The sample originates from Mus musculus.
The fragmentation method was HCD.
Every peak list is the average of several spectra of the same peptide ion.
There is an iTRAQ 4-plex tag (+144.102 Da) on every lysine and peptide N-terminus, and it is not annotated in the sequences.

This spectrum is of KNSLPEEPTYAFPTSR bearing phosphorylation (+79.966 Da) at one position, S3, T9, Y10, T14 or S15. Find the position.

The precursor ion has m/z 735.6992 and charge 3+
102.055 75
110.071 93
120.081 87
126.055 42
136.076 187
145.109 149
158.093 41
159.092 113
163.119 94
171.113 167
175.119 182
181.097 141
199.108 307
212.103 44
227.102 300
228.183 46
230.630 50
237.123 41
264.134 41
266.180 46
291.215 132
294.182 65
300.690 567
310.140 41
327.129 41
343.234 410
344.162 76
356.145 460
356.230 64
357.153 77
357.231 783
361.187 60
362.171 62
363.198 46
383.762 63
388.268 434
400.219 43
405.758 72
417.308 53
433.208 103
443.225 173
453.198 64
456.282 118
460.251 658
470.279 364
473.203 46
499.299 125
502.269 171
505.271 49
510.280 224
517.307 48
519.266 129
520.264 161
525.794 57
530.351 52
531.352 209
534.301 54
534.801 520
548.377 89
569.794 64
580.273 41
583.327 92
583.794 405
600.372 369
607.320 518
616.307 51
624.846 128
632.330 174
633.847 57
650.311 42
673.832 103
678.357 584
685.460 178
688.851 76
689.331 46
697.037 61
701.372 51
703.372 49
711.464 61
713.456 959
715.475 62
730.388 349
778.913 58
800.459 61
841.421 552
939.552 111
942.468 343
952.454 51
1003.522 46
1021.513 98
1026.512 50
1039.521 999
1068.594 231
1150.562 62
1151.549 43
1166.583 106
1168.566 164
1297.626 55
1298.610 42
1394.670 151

With the modification on S3 there is a fit to b7++ at 583.794, y8 at 942.468 and y9 at 1039.521; with it on T9 there is not. Looking at b7++ at 583.794, y7 at 841.421 and y9 at 1039.521, the match is with S3, not with Y10. The ions y4 at 460.251, y6 at 678.357 and y9 at 1039.521 fit S3 and not T14. Modification site S3, peptide KNS(+79.97)LPEEPTYAFPTSR.

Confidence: 99%
Annotated peaks:
y1: 175.119
y3: 363.198
y4: 460.251
y4++: 230.630
y5: 607.320
y6: 678.357
y7: 841.421
y8: 942.468
y9: 1039.521
y9++: 520.264
y10: 1168.566
y12: 1394.670
b1: 417.308
b2: 531.352
b2++: 266.180
b6++: 519.266
b7: 1166.583
b7++: 583.794
y1-NH3: 158.093
y4-NH3: 443.225
y9-H2O: 1021.513
y10-H2O: 1150.562
y10-NH3: 1151.549
b3-H3PO4: 600.372
b3-H3PO4++: 300.690
b4-H3PO4: 713.456
b4-H3PO4++: 357.231
b5-H3PO4++: 405.758
b6-H3PO4: 939.552
b6-H3PO4++: 470.279
b7-H3PO4: 1068.594
b7-H3PO4++: 534.801
b8-H3PO4++: 583.327
b9-H3PO4++: 633.847
b9-H2O++: 673.832
int(PT-CO): 171.113
int(PT-H2O): 181.097
int(PT): 199.108
int(PE): 227.102
int(PTY-H2O): 344.162
int(PEE): 356.145
int(PTY): 362.171
int(PTYA): 433.208
int(PEEP): 453.198
int(PTYAF): 580.273
E immonium: 102.055
F immonium: 120.081
Y immonium: 136.076
cleaved tag: 145.109
int(PEE) iso1: 357.153